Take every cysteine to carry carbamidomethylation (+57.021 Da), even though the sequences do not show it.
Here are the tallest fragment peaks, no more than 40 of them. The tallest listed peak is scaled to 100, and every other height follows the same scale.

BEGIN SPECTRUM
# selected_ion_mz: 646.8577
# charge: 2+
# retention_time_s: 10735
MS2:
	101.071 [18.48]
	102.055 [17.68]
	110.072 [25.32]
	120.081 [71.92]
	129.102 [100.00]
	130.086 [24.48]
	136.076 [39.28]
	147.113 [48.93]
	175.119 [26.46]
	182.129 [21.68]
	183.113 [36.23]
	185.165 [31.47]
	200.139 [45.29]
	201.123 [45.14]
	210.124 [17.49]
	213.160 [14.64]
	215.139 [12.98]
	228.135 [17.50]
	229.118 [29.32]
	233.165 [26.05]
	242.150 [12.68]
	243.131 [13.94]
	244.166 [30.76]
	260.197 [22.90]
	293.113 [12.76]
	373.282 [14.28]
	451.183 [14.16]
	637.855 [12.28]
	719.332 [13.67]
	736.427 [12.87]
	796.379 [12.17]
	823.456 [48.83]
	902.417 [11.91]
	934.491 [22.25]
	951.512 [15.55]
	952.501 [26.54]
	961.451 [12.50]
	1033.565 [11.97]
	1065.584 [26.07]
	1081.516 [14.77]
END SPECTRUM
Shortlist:
1) QVIQ(deam)SAYEIIK (99%)
Species: Homo sapiens
Neutral mass: 1291.701 Da
Fragment ions: 101.071 is a1 | 102.055 is imm(E) | 129.102 is y1-H2O | 130.086 is y1-NH3 | 136.076 is imm(Y) | 147.113 is y1 | 200.139 is a2 | 210.124 is b2-H2O | 228.135 is b2 | 260.197 is y2 | 373.282 is y3 | 451.183 is int Q(deam)SAY | 637.855 is prec-H2O++ | 736.427 is y6 | 823.456 is y7 | 934.491 is y8-H2O | 952.501 is y8 | 1065.584 is y9

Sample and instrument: The sample material stems from Homo sapiens. The enzyme used for digestion was trypsin. Fragmentation was done with HCD.